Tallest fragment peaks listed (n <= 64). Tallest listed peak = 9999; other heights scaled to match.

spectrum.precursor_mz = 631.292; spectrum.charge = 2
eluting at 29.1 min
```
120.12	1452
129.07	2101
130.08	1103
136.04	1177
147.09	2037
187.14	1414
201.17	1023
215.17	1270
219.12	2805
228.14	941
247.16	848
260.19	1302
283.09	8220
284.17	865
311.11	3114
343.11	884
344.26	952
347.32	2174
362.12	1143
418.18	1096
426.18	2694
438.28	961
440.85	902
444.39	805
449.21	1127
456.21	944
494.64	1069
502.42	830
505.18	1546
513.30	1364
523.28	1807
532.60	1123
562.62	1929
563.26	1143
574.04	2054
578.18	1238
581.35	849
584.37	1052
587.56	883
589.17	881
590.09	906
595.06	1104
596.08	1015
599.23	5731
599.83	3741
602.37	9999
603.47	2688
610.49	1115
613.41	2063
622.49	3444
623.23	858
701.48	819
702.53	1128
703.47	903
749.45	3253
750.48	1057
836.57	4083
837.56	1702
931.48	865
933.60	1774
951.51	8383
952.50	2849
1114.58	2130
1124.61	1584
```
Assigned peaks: 147.09 is y1; 260.19 is y2; 347.32 is y3; 418.18 is y4; 505.18 is y5; 602.37 is y6; 749.45 is y7; 836.57 is y8; 951.51 is y9; 1114.58 is y10; 311.11 is b2; 426.18 is b3; 513.30 is b4; 129.07 is y1-H2O; 584.37 is y6-H2O; 283.09 is a2; 622.49 is precursor-H2O²⁺; 136.04 is imm Y; 603.47 is y6+i; 750.48 is y7+i; 837.56 is y8+i; 952.50 is y9+i
ID: M(+15.99)YDSFPSASLK (confidence 0.99)
Formula: C56H84N12O19S | Theoretical neutral mass: 1260.5696 Da | Explained intensity: 54% | Backbone bonds with an ion: 10 of 10 | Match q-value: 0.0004 | Protein: Mannosyl-glycoprotein endo-beta-N-acetylglucosamidase (Ccel_1562, B8I2C1) | Taxon: Ruminiclostridium cellulolyticum | Precursor neutral mass: 1260.569 Da | Order not fixed by the main ion series: none

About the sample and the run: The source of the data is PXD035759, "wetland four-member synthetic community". The sample: organism: Ruminiclostridium cellulolyticum + Desulfovibrio vulgaris + Methanospirillum hungatei + Methanosaeta concilii; strain: H10 + Hildenborough + JF-1 + GP6; material: cells (quad-culture cell pellet); medium: modified VM medium with 10 g/L cellulose. Digest: trypsin. Fragmentation was carried out by HCD, with LTQ Orbitrap Elite as the instrument. Fragment tolerance: 0.5 m/z.